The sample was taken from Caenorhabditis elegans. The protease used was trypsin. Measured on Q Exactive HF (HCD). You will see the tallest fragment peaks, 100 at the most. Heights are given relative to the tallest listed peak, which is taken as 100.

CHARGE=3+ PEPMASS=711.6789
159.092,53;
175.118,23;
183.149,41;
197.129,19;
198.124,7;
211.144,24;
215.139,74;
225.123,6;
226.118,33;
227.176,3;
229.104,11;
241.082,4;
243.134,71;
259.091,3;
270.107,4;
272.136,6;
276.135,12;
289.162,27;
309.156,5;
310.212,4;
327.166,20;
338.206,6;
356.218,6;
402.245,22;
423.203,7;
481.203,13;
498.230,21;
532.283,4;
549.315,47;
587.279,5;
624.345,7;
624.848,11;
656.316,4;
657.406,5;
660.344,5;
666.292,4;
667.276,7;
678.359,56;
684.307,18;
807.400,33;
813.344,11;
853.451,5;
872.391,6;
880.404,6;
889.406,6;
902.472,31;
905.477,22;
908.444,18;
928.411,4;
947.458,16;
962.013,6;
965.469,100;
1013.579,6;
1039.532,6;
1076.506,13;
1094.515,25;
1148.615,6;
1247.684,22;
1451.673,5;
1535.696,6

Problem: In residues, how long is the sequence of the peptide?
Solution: Residues: 18.

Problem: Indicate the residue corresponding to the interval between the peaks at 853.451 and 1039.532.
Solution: The two peaks differ by 186.081; this matches tryptophan (W), residue mass 186.079.

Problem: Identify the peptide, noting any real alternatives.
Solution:
- EILPQTGNWEGTEEFLNR 0.99

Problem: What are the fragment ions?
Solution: 965.47 is y8, 215.14 is a2, 243.13 is b2, 678.36 is y5, 159.09 is immonium W, 549.32 is y4, 183.15 is LP-CO internal, 226.12 is PQ internal, 807.40 is y6, 289.16 is y2, 1094.52 is y9, 211.14 is LP internal, 175.12 is y1, 402.25 is y3, 498.23 is PQTGN internal, 327.17 is PQT internal, 908.44 is y7, 684.31 is PQTGNW internal, 947.46 is y8-H2O, 1076.51 is y9-H2O, 198.12 is PQ-CO internal, 225.12 is b2-H2O, 889.41 is y15++, 338.21 is b3-H2O, 1535.70 is y13-NH3, 880.40 is y15-H2O++, 356.22 is b3, 1039.53 is b9, 272.14 is y2-NH3, 309.16 is PQT-H2O internal, 1451.67 is y12, 660.34 is y5-H2O, 853.45 is b8, 532.28 is y4-NH3, 241.08 is EE-H2O internal, 259.09 is EE internal, 227.18 is IL internal

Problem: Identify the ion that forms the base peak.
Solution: That peak, m/z 965.469, is y8: the last 8 residues (GTEEFLNR), charge 1+.

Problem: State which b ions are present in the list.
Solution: b2, b3, b8 and b9.